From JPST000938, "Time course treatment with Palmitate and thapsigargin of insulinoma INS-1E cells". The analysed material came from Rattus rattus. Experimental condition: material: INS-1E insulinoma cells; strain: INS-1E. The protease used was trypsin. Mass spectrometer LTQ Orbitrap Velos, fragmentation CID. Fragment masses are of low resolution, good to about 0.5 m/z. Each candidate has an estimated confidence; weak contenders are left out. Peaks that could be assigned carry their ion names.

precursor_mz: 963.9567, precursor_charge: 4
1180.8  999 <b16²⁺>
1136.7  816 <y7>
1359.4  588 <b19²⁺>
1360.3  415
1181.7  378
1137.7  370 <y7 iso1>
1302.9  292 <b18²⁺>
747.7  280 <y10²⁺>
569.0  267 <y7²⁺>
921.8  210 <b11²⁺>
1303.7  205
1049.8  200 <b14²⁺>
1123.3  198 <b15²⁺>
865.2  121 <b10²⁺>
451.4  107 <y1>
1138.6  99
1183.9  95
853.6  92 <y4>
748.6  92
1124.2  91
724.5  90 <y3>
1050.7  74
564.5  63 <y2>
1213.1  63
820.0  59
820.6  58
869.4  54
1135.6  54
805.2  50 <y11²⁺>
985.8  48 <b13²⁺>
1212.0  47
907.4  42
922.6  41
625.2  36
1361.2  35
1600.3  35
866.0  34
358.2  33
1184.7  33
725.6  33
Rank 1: (itraq8)-YREFYQC(cam)DFDIAGQFDPM(ox)IPDAEC(cam)LK(itraq8)
How sure: 90%
Modified residues: an iTRAQ 8-plex tag on the N-terminus, carbamidomethylation on C7, oxidation on M18, carbamidomethylation on C24 and an iTRAQ 8-plex tag on K26 | Monoisotopic mass: 3851.8095 Da | Error: -3.1 ppm | Intensity explained: 69% | Bonds covered: 12 of 25 | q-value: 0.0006 | Precursor neutral mass: 3851.798 Da